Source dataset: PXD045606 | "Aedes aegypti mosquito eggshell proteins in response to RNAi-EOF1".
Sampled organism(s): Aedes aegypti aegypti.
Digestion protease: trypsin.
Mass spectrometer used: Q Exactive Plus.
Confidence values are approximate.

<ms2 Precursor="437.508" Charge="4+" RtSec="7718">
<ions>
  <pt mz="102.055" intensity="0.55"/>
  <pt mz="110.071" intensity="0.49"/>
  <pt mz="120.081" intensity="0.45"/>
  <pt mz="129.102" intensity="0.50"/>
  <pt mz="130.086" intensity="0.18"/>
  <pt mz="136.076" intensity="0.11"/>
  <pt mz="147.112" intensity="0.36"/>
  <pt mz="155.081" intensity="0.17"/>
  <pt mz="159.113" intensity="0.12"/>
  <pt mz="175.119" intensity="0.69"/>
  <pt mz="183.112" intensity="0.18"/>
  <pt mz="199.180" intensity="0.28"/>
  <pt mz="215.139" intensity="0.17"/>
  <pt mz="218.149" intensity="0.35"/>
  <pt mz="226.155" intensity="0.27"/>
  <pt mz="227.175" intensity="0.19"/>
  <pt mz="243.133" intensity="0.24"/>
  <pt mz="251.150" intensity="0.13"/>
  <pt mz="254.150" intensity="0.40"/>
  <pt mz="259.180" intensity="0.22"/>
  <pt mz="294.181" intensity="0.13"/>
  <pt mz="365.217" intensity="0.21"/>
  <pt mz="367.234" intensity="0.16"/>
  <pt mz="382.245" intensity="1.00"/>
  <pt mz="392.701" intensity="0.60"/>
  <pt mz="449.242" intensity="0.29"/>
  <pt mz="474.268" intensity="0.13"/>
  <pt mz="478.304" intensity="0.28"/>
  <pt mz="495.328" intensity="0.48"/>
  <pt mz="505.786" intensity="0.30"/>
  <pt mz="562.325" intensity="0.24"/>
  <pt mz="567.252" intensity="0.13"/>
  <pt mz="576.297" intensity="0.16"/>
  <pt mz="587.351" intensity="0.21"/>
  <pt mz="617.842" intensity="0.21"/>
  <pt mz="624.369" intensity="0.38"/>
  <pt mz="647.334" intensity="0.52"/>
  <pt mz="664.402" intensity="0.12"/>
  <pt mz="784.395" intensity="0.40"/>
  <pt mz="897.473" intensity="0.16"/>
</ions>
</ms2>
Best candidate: KPGVLELLLHATQEAK
Confidence: 99%
Modified residues: none
Formula: C79H135N21O23
Calculated monoisotopic mass: 1746.0040 Da
Bonds covered: 11 of 15
From protein: Uncharacterized protein (5564091, A0A6I8U691)
Protein positions: 200-215
Residues the ladder does not order: K1-P2, G3-V4, T12-E14
What each peak is: 382.25 b4, 392.70 y7++, 102.06 Imm-E, 647.33 y6, 129.10 y1-H2O, 110.07 Imm-H, 495.33 b5, 254.15 int. PGV, 784.40 y7, 624.37 b6, 147.11 y1, 218.15 y2, 505.79 y9++, 449.24 y8++, 478.30 b5-NH3, 199.18 int. LL-CO, 226.16 b2, 562.33 y10++, 243.13 int. LE, 365.22 b4-NH3, 617.84 y11-H2O++, 227.18 int. LL, 130.09 y1-NH3, 183.11 b4-NH3++, 155.08 int. PG, 215.14 int. LE-CO, 897.47 y8, 576.30 y5, 367.23 int. PGVL, 251.15 int. LH